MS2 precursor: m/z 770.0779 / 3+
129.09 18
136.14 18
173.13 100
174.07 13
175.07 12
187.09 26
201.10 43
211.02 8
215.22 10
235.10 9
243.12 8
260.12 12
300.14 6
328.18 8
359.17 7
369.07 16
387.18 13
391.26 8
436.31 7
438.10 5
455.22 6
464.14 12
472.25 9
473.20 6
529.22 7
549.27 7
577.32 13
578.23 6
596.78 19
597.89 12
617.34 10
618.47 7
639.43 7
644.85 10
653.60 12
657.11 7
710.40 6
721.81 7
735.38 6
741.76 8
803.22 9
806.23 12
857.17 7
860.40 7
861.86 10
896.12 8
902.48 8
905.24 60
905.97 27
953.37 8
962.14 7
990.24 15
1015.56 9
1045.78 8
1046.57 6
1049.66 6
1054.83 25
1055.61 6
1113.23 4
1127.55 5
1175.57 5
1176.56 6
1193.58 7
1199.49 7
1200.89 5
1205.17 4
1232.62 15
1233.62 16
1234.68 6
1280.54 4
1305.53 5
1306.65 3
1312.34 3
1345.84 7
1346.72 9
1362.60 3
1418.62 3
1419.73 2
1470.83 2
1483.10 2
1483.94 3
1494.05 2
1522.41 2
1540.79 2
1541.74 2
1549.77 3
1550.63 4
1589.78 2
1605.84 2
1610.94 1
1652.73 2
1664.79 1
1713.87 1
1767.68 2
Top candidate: SIEGLPTAGHLGSLDQDLLMLK
Probability: 0.99
Formula: C101H170N26O33S
Mass error: -1.1 ppm
Share of listed intensity explained: 44%
Backbone bonds with an ion: 12 of 21
Protein match: Oxysterol-binding protein (osbpl11.L, Q2KHS3)
Residues: 227-248
Organism: Xenopus laevis
Neutral mass: 2307.212 Da
Residues the ladder does not order: S1-I2, P6-T7, A8-H10, S13-D15, Q16-D17, L21-K22
Assignments:
a2	173.13
y17^2+	905.24
b2	201.10
y20^2+	1054.83
y1-H2O	129.09
b4-H2O	369.07
y19^2+	990.24
y11	1232.62
b4	387.18
y2	260.12
y15^2+	806.23
y5	617.34
a5	472.25
y2-NH3	243.12
y3	391.26
y17-H2O^2+	896.12
a4	359.17
y12	1345.84
y7	860.40
y10	1175.57
y15	1610.94

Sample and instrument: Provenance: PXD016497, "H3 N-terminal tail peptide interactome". Organism: Xenopus laevis. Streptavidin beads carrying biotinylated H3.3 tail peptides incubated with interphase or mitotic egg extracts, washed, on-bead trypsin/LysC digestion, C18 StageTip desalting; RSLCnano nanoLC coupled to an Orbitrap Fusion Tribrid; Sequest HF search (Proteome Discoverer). Recorded for this sample: material: egg extract; extract: biotinylated H3.3 N-terminal tail peptide pull-down, streptavidin beads. Peptides were produced with trypsin as the protease. Fragmented by HCD. Low-resolution MS/MS; allow 0.5 m/z on fragment masses.